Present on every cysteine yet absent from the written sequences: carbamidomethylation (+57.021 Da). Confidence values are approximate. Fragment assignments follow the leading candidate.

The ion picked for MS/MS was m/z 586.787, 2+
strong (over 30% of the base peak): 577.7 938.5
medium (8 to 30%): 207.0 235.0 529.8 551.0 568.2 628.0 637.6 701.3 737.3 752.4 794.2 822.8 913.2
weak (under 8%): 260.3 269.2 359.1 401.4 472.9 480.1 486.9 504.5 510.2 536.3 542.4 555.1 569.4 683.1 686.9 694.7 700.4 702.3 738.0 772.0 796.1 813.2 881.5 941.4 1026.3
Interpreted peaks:
| m/z | ion |
|---|---|
| 207.0 | a2 |
| 235.0 | b2 |
| 260.3 | y2 |
| 359.1 | y3 |
| 536.3 | b5 |
| 577.7 | precursor-H2O(2+) |
| 637.6 | y5 |
| 683.1 | b6 |
| 752.4 | y6 |
| 881.5 | y7 |
| 913.2 | b8 |
| 938.5 | y8 |
| 1026.3 | b9 |
Candidates, best first:
1. AYGEDFMVLK (prob. 99%)
PTMs: none; Cleavages seen: 8 of 9; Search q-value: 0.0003; Precursor neutral mass: 1171.559 Da

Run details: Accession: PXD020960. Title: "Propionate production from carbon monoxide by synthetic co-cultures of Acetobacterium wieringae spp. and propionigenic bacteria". The study covers Acetobacterium wieringae and Anaerotignum neopropionicum DSM 3847. Sample details: strain: Acetobacterium wieringae strain JM + Anaerotignum neopropionicum DSM 3847; material: cell pellet; treatment: carbon monoxide with 20 mM acetate; medium: basal medium with 1 mM formate, 0.1 g/L yeast extract, 20 mM acetate, CO/N2/CO2 (50:30:20) headspace; time: day 4; extract: SDS lysate, in-gel trypsin digest; fraction: gel slice 1. The enzyme used for digestion was trypsin. Run on LTQ Orbitrap, fragmented with CID. Expect fragment mass errors of up to 0.5 m/z.